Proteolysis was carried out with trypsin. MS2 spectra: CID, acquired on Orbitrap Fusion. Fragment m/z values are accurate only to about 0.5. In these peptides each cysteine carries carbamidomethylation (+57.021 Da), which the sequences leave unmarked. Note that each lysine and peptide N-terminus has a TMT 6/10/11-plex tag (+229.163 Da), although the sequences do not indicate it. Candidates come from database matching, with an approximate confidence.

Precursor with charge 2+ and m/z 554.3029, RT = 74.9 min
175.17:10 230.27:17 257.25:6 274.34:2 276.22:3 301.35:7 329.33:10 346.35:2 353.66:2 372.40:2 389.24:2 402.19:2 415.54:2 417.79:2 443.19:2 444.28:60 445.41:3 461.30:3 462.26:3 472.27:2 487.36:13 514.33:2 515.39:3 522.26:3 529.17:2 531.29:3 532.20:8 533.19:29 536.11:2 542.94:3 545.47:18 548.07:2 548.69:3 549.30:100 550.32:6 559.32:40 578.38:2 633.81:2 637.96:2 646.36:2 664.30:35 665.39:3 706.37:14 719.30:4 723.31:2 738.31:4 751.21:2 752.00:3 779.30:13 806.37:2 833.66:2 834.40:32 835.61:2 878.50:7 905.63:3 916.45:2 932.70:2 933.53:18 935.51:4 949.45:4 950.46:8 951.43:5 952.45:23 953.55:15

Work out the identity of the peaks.
175.17 (y1 +R), 274.34 (y2 +V), 402.19 (y3 +Q), 549.30 (y4 +F), 664.30 (y5 +D), 779.30 (y6 +D), 329.33 (b1 +V), 444.28 (b2 +D), 559.32 (b3 +D), 706.37 (b4 +F), 834.40 (b5 +Q), 933.53 (b6 +V), 257.25 (y2-NH3), 646.36 (y5-H2O), 301.35 (a1), 545.47 (parent-H2O++), 445.41 (b2 isotope), 550.32 (y4 isotope), 665.39 (y5 isotope)

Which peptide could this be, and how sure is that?
  VDDFQVR, probability 99%

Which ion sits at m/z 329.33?
The peak at m/z 329.33 is assigned to b1, which represents the first residue (V), charge 1+.

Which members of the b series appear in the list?
b1, b2, b3, b4, b5 and b6.

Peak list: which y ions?
y1, y2, y3, y4, y5 and y6.